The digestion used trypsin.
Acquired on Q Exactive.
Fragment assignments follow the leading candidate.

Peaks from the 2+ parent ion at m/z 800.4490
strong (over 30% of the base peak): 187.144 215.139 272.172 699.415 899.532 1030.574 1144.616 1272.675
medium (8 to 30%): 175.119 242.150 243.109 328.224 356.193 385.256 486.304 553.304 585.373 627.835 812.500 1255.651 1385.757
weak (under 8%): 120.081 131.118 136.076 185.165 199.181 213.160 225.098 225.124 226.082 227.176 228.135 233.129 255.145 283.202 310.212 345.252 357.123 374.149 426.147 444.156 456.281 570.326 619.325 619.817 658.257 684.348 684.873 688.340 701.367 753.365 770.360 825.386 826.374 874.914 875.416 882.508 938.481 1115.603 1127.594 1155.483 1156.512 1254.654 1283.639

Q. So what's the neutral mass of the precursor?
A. From (m/z − 1.00728) × 2 we get 1598.883 Da.

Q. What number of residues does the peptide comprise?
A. 14 residues.

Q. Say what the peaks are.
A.
175.12,y(1)
187.14,a(2)
199.18,internal LI-CO
215.14,b(2)
227.18,internal LI
228.14,internal LN
242.15,internal IQ
243.11,internal QN
255.15,y(2)-NH3
272.17,y(2)
310.21,b(3)-H2O
328.22,b(3)
356.19,internal IQN
374.15,internal QNM
385.26,y(3)
456.28,b(4)
486.30,y(4)
553.30,b(5)-NH3
570.33,b(5)
585.37,y(5)
627.84,y(11)-H2O++
684.87,y(12)-NH3++
699.42,y(6)
701.37,b(6)
812.50,y(7)
882.51,y(8)-NH3
899.53,y(8)
1030.57,y(9)
1127.59,y(10)-NH3
1144.62,y(10)
1254.65,y(11)-H2O
1255.65,y(11)-NH3
1272.68,y(11)
1385.76,y(12)

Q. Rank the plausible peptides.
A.
1. TLIQNMSLNVTLPR	almost certain

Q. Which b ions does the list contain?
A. b2, b3, b4, b5 and b6.

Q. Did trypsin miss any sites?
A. None were missed.

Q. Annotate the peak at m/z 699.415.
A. m/z 699.415, ion y(6), the last 6 residues (NVTLPR), charge 1+.